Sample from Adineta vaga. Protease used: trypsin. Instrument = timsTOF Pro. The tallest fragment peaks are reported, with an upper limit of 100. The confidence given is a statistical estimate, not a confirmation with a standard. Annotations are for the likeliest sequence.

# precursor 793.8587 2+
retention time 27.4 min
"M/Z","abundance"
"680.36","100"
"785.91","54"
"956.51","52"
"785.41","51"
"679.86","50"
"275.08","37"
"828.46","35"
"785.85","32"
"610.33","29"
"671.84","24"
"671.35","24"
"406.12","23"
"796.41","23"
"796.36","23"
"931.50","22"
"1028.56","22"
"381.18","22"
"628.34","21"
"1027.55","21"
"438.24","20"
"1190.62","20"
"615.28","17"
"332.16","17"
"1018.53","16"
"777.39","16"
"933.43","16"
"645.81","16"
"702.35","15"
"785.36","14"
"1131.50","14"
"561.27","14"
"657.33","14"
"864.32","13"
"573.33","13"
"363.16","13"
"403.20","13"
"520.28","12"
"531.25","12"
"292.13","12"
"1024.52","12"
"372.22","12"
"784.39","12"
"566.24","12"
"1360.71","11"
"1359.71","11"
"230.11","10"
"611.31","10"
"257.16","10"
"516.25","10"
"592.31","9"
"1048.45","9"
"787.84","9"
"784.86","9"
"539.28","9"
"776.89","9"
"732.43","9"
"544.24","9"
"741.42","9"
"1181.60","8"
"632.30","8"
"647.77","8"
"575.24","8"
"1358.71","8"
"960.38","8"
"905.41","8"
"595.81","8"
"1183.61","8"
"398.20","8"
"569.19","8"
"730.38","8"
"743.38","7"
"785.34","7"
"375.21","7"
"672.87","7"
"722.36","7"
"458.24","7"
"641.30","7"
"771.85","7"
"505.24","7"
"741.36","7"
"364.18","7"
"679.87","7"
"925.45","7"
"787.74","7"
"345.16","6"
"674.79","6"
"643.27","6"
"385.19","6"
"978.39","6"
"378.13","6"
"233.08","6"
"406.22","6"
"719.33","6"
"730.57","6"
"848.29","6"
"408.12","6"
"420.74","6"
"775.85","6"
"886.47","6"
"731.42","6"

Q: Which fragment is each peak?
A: 257.16: y2-H2O, 275.08: b2, 378.13: a3, 406.12: b3, 438.24: y3, 539.28: y4, 566.24: b10-H2O(2+), 569.19: b4, 575.24: b10(2+), 592.31: y5-H2O, 610.33: y5, 647.77: b11-H2O(2+), 784.86: precursor-H2O(2+), 785.34: precursor-NH3(2+), 785.36: precursor-H2O(2+) isotope, 864.32: b7, 931.50: y8, 960.38: b8-NH3, 1018.53: y9, 1048.45: b9, 1181.60: y10

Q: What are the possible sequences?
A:
1) C(cam)NMYSHALATYQK - 99%

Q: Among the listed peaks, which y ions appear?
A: y3, y4, y5, y8, y9 and y10.

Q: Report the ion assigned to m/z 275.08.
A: The signal at m/z 275.08 corresponds to b2, namely the first 2 residues (CN), charge 1+.